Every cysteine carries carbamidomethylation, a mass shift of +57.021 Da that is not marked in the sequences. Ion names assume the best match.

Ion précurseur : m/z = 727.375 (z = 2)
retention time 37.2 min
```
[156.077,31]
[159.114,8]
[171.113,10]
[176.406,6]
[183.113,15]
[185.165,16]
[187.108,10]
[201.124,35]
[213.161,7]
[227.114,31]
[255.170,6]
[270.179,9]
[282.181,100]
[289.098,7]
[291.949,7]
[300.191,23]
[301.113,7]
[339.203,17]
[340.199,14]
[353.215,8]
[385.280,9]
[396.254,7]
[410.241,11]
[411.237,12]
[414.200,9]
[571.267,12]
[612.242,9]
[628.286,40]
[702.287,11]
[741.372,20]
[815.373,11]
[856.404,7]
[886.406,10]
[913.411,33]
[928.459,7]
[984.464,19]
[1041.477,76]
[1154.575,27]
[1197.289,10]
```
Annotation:
m/z 156.077: y1 +H
m/z 227.114: y2 +A
m/z 340.199: y3 +L
m/z 411.237: y4 +A
m/z 571.267: y5 +C
m/z 628.286: y6 +G
m/z 741.372: y7 +I
m/z 856.404: y8 +D
m/z 913.411: y9 +G
m/z 984.464: y10 +A
m/z 1041.477: y11 +G
m/z 1154.575: y12 +L
m/z 201.124: b2 +IS
m/z 300.191: b3 +V
m/z 183.113: b2-H2O
m/z 282.181: b3-H2O
m/z 159.114: internal SV-CO
m/z 171.113: internal LG
m/z 185.165: internal VL-CO
m/z 187.108: internal SV
m/z 213.161: internal VL
m/z 270.179: internal VLG
m/z 289.098: internal GCA
m/z 301.113: internal GAGD
Suggested sequence: ISVLGAGDIGCALAH
ID confidence: 99%
Alternative assignments: nothing close
Monoisotopic mass: 1452.7395 Da
Bonds covered: 13 of 14
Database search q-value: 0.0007
Order taken from the database: I1-S2

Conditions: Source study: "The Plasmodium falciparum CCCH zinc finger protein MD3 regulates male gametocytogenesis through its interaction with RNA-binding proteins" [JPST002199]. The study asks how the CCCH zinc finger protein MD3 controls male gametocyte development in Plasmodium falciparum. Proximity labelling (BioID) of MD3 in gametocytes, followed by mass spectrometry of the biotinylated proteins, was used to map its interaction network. Sample details: organism: Plasmodium falciparum. The protein sample was treated with trypsin for digestion. Fragment ions were generated by HCD.